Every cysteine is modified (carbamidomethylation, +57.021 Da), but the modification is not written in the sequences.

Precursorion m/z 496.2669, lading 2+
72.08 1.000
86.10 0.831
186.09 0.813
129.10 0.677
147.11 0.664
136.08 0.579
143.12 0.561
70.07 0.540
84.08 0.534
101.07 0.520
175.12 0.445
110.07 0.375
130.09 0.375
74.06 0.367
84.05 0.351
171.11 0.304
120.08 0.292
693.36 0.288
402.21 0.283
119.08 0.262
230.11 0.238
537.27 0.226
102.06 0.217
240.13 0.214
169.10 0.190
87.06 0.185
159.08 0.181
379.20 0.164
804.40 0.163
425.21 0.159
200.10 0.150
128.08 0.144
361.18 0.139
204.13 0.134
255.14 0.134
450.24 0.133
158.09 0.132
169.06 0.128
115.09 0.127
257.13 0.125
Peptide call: VAQGVSATMK
Estimated confidence: secure, 99%
Runners-up: none
Modifications: none; Formula: C41H74N12O14S; Matched intensity: 50%; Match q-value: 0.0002; Order not fixed by the main ion series: V1-A2, G4-V5, T8-M9
Marked peaks: 72.08 imm. V, 74.06 imm. T, 84.05 imm. Q-NH3, 84.08 imm. K-NH3, 101.07 imm. Q, 129.10 y1-H2O, 130.09 y1-NH3, 143.12 a2, 147.11 y1, 171.11 b2, 257.13 int. AQG, 379.20 y3, 402.21 y8-H2O++, 450.24 y4, 537.27 y5, 693.36 y7, 804.40 y8-NH3

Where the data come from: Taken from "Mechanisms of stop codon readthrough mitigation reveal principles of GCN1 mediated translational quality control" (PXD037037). Species in the dataset: Caenorhabditis elegans and Homo sapiens. Proteins were subjected to digestion with trypsin. How were the spectra acquired? On Q Exactive HF, using HCD.